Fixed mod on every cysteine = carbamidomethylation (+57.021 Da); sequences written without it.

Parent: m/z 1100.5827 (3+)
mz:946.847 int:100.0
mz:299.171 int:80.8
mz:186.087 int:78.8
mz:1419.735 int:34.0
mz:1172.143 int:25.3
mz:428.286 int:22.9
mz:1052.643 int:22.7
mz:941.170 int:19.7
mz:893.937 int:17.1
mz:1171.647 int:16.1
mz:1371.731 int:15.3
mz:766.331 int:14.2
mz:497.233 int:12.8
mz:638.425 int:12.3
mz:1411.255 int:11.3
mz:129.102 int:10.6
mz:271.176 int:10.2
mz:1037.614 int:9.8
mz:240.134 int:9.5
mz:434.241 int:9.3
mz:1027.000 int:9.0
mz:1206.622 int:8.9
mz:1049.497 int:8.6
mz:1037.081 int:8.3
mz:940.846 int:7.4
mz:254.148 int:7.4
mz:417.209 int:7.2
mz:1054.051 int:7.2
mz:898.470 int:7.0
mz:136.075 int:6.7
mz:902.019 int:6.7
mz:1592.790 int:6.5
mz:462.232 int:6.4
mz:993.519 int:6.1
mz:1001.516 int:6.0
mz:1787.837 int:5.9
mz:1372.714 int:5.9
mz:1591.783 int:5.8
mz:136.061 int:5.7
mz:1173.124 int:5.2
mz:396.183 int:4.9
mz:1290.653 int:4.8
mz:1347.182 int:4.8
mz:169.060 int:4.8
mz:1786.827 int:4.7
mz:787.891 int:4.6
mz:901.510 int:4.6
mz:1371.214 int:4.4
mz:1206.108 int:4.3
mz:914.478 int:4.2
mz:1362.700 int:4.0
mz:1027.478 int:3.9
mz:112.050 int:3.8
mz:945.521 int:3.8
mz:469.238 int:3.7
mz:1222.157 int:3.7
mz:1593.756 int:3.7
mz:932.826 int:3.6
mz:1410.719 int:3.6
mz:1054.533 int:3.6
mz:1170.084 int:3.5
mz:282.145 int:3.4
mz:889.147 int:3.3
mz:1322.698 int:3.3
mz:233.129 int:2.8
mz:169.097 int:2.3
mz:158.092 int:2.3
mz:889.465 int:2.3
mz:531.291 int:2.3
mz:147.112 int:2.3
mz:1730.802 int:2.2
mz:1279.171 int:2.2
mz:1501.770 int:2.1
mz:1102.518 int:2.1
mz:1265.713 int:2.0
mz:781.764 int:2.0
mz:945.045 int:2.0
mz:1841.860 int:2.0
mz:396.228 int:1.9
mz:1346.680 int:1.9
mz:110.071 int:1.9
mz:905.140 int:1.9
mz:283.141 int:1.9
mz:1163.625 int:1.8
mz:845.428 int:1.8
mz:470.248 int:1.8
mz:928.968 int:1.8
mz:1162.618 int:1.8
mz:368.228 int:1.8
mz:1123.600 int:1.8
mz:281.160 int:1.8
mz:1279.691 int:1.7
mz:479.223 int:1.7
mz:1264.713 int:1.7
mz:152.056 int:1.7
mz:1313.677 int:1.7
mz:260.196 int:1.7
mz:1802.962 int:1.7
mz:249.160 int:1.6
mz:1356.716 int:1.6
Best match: ANLYPPSNTPGDALSPGGGLRPN(+0.98)GQTKPLPALK
Estimated confidence: 98%
Alternative assignments: none
Calculated mass: 3298.7310 Da | From protein: Egl nine homolog 1 (EGLN1, Q9GZT9) | Residues: 160-192 | Neutral mass: 3298.726 Da | Stretches of unproven order: A1-N2, P10-D12, A13-L14, P16-R21, P22-N23, G24-K27, P28-L29, P30-A31
Peak labels: {"y1": 147.112, "y2": 260.196, "y4": 428.286, "y6": 638.425, "y10": 1052.643, "y12": 1264.713, "y18 2+": 901.510, "y19 2+": 945.045, "y21 2+": 1037.081, "y24 2+": 1171.647, "y25 2+": 1222.157, "y26 2+": 1279.171, "y27 2+": 1322.698, "y28 2+": 1371.214, "y29 2+": 1419.735, "b2": 186.087, "b3": 299.171, "b4": 462.232, "y1-H2O": 129.102, "y24-H2O 2+": 1162.618, "y27-H2O 2+": 1313.677, "y28-NH3 2+": 1362.700, "y29-H2O 2+": 1410.719, "y29-NH3 2+": 1411.255, "b2-NH3": 169.060, "b3-H2O": 281.160, "b3-NH3": 282.145, "a2": 158.092, "a3": 271.176, "internal PA": 169.097, "internal PPSN": 396.183, "internal PPSNT": 497.233, "Imm-Y": 136.075, "y18 2+ isotope": 902.019, "y24 2+ isotope": 1172.143, "y12 isotope": 1265.713}

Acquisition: The material is from Homo sapiens. Conditions of this sample: run type: fraction series; strain: HCCLM3; material: cells; health: hepatocellular carcinoma; method: Q Exactive, data-dependent LC-MS/MS. The data were collected using HCD fragmentation.